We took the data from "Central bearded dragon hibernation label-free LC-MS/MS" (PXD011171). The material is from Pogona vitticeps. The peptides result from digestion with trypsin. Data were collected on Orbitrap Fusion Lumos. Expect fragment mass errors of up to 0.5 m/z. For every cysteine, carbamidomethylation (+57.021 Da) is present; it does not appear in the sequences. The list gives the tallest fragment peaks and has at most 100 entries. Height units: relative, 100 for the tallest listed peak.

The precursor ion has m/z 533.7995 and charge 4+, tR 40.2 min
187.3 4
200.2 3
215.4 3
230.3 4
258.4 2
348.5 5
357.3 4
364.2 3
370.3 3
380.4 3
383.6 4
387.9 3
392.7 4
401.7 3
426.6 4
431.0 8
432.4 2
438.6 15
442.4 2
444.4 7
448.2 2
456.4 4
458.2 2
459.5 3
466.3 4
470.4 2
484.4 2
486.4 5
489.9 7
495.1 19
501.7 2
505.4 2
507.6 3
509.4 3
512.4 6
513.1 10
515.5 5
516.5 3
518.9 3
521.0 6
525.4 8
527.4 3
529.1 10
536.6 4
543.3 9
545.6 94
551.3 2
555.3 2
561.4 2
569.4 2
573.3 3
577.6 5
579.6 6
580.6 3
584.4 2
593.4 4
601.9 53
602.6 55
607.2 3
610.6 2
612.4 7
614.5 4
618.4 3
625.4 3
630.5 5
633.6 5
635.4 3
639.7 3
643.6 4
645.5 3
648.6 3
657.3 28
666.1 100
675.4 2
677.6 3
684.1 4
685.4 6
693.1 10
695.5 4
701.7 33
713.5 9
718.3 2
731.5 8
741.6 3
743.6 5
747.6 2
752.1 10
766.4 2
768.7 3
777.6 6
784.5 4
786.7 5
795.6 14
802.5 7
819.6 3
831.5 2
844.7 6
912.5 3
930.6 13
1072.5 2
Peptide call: TKTIVSTAQITQTTQRQAR (0.99)
Modified residues: none; Theoretical neutral mass: 2131.1709 Da; Mass error: -1.0 ppm; Intensity explained: 52%; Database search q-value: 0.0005; Source protein: Titin (TTN, A0ABM5EUM0); Protein positions: 205-223; Protein's organism: Pogona vitticeps; Measured neutral mass: 2131.169 Da
Assigned peaks:
431.0  y7^2
495.1  y8^2
545.6  y9^2
601.9  y10^2
666.1  y11^2
701.7  y12^2
752.1  y13^2
795.6  y14^2
230.3  b2
543.3  b5
630.5  b6
731.5  b7
802.5  b8
930.6  b9
713.5  b7-18
657.3  y11-17^2 or y11-18^2